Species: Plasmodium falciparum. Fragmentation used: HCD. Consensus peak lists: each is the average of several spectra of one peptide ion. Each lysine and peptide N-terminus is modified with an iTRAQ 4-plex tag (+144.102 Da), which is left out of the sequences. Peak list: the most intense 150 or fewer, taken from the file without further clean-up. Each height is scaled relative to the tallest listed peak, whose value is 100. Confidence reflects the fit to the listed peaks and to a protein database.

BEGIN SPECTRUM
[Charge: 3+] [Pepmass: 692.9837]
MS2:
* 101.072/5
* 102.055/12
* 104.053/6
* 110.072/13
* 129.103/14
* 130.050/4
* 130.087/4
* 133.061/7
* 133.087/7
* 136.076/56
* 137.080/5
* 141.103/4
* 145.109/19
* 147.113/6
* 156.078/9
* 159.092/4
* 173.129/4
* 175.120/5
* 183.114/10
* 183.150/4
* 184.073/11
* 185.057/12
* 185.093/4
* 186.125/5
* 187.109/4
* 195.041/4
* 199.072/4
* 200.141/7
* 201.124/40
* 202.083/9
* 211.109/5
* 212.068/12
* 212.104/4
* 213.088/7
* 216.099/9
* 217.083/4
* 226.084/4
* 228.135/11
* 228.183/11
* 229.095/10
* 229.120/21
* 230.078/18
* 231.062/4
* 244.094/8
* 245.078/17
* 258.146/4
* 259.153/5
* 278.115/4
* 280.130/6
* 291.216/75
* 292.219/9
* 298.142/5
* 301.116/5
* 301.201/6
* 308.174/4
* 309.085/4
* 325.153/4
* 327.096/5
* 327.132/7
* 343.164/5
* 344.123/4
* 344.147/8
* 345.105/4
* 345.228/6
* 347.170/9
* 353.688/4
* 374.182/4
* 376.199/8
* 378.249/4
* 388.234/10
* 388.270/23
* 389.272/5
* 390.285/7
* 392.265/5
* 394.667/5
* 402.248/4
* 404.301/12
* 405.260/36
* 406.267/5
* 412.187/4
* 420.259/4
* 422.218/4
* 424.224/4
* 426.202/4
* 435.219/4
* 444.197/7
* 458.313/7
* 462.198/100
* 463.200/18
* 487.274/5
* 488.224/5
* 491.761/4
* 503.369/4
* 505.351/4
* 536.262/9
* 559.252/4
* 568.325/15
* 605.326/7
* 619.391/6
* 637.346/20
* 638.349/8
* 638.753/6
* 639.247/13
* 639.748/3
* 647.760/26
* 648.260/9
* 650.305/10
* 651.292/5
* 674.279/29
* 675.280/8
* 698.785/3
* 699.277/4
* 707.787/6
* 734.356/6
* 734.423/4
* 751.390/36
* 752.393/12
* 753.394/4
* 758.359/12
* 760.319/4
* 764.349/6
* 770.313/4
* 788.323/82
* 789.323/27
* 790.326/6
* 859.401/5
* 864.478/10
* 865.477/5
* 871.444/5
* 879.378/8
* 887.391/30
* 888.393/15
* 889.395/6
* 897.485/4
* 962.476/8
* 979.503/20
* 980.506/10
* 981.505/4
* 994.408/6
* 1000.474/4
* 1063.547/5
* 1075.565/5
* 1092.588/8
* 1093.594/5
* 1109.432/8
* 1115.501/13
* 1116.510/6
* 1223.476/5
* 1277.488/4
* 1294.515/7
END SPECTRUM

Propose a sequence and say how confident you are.
1) SDDPDNVLDLNS[Phospho]YNK 99%

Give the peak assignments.
136.076 immonium Y
137.080 immonium Y iso1
145.109 cleaved tag
185.093 internal DP-CO
200.141 internal LN-CO
201.124 internal LD-CO
202.083 internal DN-CO
213.088 internal DP
228.135 internal LN
229.120 internal LD
230.078 internal DN
231.062 internal DD
278.115 internal YN
291.216 y1
292.219 y1 iso1
327.132 internal PDN
343.164 internal DLN
347.170 b2
376.199 y5-H3PO4^2
388.234 y2-NH3
405.260 y2
406.267 y2 iso1
426.202 internal PDNV
462.198 b3
463.200 b3 iso1
559.252 b4
568.325 y3
637.346 y4-H3PO4
638.349 y4-H3PO4 iso1
674.279 b5
675.280 b5 iso1
751.390 y5-H3PO4
752.393 y5-H3PO4 iso1
753.394 y5-H3PO4 iso2
760.319 a6
770.313 b6-H2O
788.323 b6
789.323 b6 iso1
790.326 b6 iso2
859.401 a7
864.478 y6-H3PO4
865.477 y6-H3PO4 iso1
887.391 b7
888.393 b7 iso1
889.395 b7 iso2
979.503 y7-H3PO4
980.506 y7-H3PO4 iso1
981.505 y7-H3PO4 iso2
1000.474 b8
1092.588 y8-H3PO4
1093.594 y8-H3PO4 iso1
1115.501 b9
1116.510 b9 iso1

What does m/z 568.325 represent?
m/z 568.325 = y3; the last 3 residues (YNK), charge 1+.

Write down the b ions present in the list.
b2, b3, b4, b5, b6, b7, b8 and b9.

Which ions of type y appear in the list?
y1, y2 and y3.